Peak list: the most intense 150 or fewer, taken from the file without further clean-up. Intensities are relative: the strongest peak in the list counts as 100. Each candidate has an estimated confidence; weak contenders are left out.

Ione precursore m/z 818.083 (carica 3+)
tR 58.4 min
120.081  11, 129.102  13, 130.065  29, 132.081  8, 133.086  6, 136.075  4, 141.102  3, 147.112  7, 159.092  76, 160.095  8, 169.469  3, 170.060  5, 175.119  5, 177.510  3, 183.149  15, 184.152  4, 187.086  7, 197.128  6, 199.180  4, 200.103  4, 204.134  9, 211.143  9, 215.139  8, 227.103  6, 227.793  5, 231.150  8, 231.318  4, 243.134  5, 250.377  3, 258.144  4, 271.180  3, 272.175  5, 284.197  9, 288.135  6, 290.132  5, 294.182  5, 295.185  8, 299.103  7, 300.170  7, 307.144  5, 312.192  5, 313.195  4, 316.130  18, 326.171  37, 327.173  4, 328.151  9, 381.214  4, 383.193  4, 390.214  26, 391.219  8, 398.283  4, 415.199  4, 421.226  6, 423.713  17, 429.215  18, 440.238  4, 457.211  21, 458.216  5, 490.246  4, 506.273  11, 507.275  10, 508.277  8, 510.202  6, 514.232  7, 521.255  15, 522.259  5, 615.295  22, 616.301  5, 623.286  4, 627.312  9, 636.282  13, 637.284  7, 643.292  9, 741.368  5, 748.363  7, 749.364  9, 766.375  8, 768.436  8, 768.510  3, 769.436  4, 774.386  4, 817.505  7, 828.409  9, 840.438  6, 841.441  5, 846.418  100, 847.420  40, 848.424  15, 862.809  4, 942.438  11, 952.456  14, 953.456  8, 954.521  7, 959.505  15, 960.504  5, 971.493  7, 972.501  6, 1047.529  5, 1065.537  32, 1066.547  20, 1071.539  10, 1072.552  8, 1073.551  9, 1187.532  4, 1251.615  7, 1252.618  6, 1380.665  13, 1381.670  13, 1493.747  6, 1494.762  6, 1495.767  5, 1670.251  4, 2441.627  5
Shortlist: {"KYFPETWIWELIPLDMWGK": "confident, 99%"}
Modifications: none | Monoisotopic mass: 2451.2337 Da | Matched intensity: 70% | Bonds covered: 13 of 18 | Measured neutral mass: 2451.227 Da | Residues whose order the peaks leave open: K1-T6
Fragment annotation:
120.081 F immonium
129.102 y1-H2O+
136.075 Y immonium
147.112 y1+
159.092 W immonium
160.095 W immonium isotope
183.149 int. IP-CO
184.152 int. IP-CO isotope
204.134 y2+
211.143 int. IP
215.139 int. EL-CO
227.103 int. PE
243.134 int. EL
272.175 int. WI-CO
288.135 int. TW
300.170 int. WI
316.130 int. WE
326.171 int. PLD
327.173 int. PLD isotope
328.151 int. PET
390.214 y3+
391.219 y3+ isotope
415.199 y7-NH3++
421.226 b3-H2O+
423.713 y7++
429.215 int. IWE
457.211 int. PLDM
458.216 int. PLDM isotope
514.232 int. PETW
521.255 y4+
522.259 y4+ isotope
615.295 int. WIWE
616.301 int. WIWE isotope
627.312 int. PETWI
636.282 y5+
637.284 y5+ isotope
643.292 int. PLDMW
748.363 b6-H2O+
749.364 y6+
766.375 b6+
828.409 y7-H2O+
846.418 y7+
847.420 y7+ isotope
848.424 y7+ 2nd isotope
952.456 b7+
953.456 b7+ isotope
959.505 y8+
960.504 y8+ isotope
1047.529 b8-H2O+
1065.537 b8+
1066.547 b8+ isotope
1251.615 b9+
1252.618 b9+ isotope
1380.665 b10+
1381.670 b10+ isotope
1493.747 b11+
1494.762 b11+ isotope
1495.767 b11+ 2nd isotope

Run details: Protease: trypsin. The data come from Q Exactive.